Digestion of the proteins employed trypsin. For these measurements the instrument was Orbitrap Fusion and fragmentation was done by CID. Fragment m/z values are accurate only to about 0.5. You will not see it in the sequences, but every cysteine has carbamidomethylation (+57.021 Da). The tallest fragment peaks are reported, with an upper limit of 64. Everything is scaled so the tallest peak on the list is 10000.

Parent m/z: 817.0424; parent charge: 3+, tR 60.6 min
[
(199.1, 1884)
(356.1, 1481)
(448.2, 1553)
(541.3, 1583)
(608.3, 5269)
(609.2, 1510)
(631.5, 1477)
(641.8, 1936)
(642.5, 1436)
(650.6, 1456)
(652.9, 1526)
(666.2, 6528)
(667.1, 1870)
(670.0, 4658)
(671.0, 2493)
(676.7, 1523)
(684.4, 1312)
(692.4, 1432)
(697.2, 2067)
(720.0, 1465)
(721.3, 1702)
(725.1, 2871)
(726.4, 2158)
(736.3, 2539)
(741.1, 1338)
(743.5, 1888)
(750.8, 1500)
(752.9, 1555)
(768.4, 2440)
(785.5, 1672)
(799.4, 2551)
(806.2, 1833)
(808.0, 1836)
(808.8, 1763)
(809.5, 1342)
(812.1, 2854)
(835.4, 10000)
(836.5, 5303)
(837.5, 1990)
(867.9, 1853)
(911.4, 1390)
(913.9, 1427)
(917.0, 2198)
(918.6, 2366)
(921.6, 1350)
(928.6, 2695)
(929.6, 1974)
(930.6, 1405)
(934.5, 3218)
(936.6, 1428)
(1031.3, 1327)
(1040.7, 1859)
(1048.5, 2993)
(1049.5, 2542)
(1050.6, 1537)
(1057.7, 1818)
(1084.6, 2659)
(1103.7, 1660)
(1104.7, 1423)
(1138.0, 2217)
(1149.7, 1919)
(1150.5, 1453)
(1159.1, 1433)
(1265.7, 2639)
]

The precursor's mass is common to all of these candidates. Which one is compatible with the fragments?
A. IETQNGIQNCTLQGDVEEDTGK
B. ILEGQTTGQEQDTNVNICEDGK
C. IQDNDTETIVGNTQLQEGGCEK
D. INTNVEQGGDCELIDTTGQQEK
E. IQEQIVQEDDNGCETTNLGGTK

B, that is, ILEGQTTGQEQDTNVNICEDGK.

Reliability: confident, 99%
Peak annotations:
ion	m/z
y4	448.2
y5	608.3
y6	721.3
y7	835.4
y8	934.5
y9	1048.5
y10	1149.7
y12 2+	697.2
b5	541.3
b7	743.5
b9	928.6
b15 2+	808.0
b17 2+	921.6
b7-NH3	726.4
b13-H2O 2+	692.4
y5 13C	609.2
y7 13C	836.5
b9 13C	929.6
y9 13C	1049.5
y10 13C	1150.5